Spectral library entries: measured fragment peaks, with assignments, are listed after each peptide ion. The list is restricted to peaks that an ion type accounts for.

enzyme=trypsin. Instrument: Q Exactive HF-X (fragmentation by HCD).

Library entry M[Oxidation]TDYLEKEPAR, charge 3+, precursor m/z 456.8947
102.057[29] "E immonium"
136.078[50] "Y immonium"
172.111[14] "y3²⁺"
175.122[34] "y1"
215.142[16] "int LE-CO"
221.099[6] "a2"
243.138[17] "int LE"
246.159[7] "y2"
249.095[6] "b2"
251.107[10] "int DY-CO"
279.100[11] "int DY"
300.682[13] "y5²⁺"
343.214[100] "y3"
356.198[16] "y6-H2O²⁺"
365.202[8] "y6²⁺"
421.746[27] "y7²⁺"
451.223[10] "precursor-NH3³⁺"
454.245[7] "y4-H2O"
472.258[34] "y4"
503.282[30] "y8²⁺"
551.791[7] "y9-H2O²⁺"
552.286[7] "y9-NH3²⁺"
560.794[51] "y9²⁺"
600.357[34] "y5"
611.315[20] "y10²⁺"
729.400[28] "y6"
842.485[12] "y7"
Probability correct: 99%

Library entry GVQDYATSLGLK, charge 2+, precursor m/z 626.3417
101.073[40] "Q immonium"
129.104[100] "a2"
130.088[14] "y1-NH3"
136.078[36] "Y immonium"
147.115[36] "y1"
157.099[32] "b2"
285.160[11] "b3"
317.223[20] "y3"
400.187[9] "b4"
430.311[9] "y4"
539.290[53] "y10-H2O²⁺"
618.391[38] "y6"
689.429[45] "y7"
852.494[31] "y8"
967.523[47] "y9"
1078.556[18] "y10-NH3"
1095.581[18] "y10"
Probability correct: 99%